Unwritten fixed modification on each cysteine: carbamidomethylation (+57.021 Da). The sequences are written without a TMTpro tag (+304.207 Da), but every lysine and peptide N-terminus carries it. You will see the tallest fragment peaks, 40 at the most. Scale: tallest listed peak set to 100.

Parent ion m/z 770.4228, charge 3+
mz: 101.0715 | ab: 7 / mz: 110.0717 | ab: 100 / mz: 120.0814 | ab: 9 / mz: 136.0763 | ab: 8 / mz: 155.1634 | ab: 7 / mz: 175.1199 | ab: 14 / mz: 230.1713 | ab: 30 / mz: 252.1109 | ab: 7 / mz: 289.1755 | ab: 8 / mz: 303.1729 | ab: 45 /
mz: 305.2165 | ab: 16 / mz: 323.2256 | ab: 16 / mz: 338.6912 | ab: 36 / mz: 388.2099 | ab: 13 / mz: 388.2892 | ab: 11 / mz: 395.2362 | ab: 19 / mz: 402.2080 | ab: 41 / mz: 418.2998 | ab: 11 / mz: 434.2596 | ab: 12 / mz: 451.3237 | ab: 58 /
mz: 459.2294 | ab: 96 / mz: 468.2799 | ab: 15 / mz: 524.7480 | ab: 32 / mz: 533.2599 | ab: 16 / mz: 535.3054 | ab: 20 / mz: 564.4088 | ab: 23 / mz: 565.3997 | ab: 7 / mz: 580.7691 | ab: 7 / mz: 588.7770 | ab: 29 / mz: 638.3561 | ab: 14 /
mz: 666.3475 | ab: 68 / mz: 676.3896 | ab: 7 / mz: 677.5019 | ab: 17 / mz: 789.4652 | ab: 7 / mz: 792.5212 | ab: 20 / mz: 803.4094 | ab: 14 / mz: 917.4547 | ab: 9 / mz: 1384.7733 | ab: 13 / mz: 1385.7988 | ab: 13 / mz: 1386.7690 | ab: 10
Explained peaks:
- y1 +K, 451.3237
- y2 +L, 564.4088
- y3 +L, 677.5019
- y4 +D, 792.5212
- b1 +E, 434.2596
- b2 +T, 535.3054
- b3 +M, 666.3475
- b4 +H, 803.4094
- b4(2+), 402.2080
- b5 +N, 917.4547
- b5(2+), 459.2294
- b6(2+) +M, 524.7480
- b7(2+) +Q, 588.7770
- a3, 638.3561
- internal HN, 252.1109
- imm(Q), 101.0715
- imm(H), 110.0717
- intact tag, 305.2165
First choice: ETMHNMQLEVDLLK
Confidence in the match: 99%
Chemical formula: C88[13C]14H171N21[15N]4O30S2
Theoretical neutral mass: 2308.2416 Da
Explained intensity: 65%
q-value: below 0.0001
Protein's organism: Mus musculus
Precursor neutral mass: 2308.247 Da
Residues the ladder does not order: L8-V10

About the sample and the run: This sample is of Mus musculus origin. Recorded for this sample: material: medial prefrontal cortex. The protein sample was treated with trypsin for digestion. Instrument | Orbitrap Fusion Lumos.